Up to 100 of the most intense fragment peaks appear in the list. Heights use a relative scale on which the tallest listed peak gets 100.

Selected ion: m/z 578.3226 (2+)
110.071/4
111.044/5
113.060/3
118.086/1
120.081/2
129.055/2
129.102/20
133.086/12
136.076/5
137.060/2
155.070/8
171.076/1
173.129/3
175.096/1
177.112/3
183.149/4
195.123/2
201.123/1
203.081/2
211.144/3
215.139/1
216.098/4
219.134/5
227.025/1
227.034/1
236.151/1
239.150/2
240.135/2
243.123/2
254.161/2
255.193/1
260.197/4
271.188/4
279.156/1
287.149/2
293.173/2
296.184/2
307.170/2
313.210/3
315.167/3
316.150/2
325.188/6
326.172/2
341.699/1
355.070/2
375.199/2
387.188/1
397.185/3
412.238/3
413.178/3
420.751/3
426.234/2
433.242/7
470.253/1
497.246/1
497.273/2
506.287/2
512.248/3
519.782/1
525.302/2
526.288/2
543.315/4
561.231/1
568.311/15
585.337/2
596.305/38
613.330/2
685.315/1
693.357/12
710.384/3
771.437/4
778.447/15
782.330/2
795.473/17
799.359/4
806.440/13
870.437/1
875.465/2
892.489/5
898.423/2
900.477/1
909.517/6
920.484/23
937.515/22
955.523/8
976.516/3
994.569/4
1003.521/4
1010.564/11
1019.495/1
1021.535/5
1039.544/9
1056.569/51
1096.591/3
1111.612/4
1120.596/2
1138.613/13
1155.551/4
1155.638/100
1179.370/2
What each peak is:
mz,ion
118.086,y1 +V
219.134,y2 +T
543.315,y5 +PLN
313.210,b2 +RR
613.330,b4 +HY
307.170,b4²⁺
710.384,b5 +P
412.238,b6²⁺ +L
937.515,b7 +N
519.782,b8²⁺ +T
201.123,y2-H2O
315.167,y3-H2O
316.150,y3-NH3
525.302,y5-H2O
526.288,y5-NH3
296.184,b2-NH3
433.242,b3-NH3
596.305,b4-NH3
693.357,b5-NH3
806.440,b6-NH3
920.484,b7-NH3
1021.535,b8-NH3
585.337,a4
909.517,a7
1155.638,p
325.188,int PLN
426.234,int PLNT
110.071,imm(H)
136.076,imm(Y)
Match: RRHYPLNTV
Estimated confidence: secure
Alternative assignments: none found
Modified residues: none
Precursor mass error: -0.2 ppm
Bond coverage: 6 of 8
Order taken from the database: H3-Y4
Looks chimeric with: KEEPSNNVKL, charge 2, m/z 579.31; its peaks: y2 260.197, b3 387.188, b6 685.315, y7 771.437, b7 799.359, b8 898.423, y8 900.477

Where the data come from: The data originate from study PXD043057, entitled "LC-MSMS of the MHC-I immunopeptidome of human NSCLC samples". Source species: Homo sapiens. The peptides were measured without protease digestion. MS/MS acquired on orbitrap.